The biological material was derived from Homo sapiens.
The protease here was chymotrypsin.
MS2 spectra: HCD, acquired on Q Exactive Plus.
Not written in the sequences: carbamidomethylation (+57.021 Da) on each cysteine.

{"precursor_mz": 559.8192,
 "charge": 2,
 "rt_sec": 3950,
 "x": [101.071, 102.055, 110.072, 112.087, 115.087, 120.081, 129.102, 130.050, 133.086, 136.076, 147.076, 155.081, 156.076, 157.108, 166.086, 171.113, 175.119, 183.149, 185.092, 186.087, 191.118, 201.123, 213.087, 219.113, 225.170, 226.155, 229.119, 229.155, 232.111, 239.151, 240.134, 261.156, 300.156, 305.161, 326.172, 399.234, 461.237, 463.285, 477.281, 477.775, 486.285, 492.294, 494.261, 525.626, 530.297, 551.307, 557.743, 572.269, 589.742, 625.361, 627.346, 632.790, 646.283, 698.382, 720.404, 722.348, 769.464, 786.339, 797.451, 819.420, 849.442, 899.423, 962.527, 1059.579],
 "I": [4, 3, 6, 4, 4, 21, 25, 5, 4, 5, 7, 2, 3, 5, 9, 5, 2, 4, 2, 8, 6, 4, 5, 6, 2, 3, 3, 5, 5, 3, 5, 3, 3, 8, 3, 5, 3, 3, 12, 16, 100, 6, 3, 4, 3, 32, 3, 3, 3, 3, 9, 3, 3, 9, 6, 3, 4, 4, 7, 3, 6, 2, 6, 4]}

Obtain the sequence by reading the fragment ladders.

For precursor m/z 559.8192 and charge 2+: neutral mass 1117.624 Da.

We read the y series from the C-terminus, starting from water plus a proton (19.018):
y1 166.086: +147.068 = F
y ion 492.294: +326.208 = a gap, left open
y ion 720.404: +228.110 = possibly D + L/I, or E + V, or M + P
y ion 849.442: +129.038 = E
y ion 962.527: +113.085 = L/I
From: last y ion; to: whole peptide (MH+); difference: 156.10 = R

b ions read from the N-terminal end; the starting point is a proton (1.007):
b ion 399.234: +398.227 = a gap, left open
b ion 627.346: +228.112 = possibly D + L/I, or E + V, or M + P
b ion 698.382: +71.036 = A
b ion 797.451: +99.069 = V
Difference between MH+ less water and the last b ion: 303.17 = possibly F + R

Between the cleavages of b 797.451 and y 166.086, by the precursor mass: 156.10 = R

These steps get as far as RLE{228.112}AVRF, leaving the gaps open. Leu and Ile weigh the same, so both are written L.

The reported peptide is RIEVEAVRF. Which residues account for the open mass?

Gap 228.112 -> VE (228.111)
Calculated mass 1117.624 Da; observed 1117.624 Da.

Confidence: very high
Peak labels:
mz,ion
166.09,y1
492.29,y4
720.40,y6
849.44,y7
962.53,y8
399.23,b3
627.35,b5
698.38,b6
797.45,b7
477.28,b8++
305.16,y2-NH3
551.31,parent-NH3++
300.16,internal VEA
102.06,imm(E)
112.09,imm(R-NH3)
120.08,imm(F)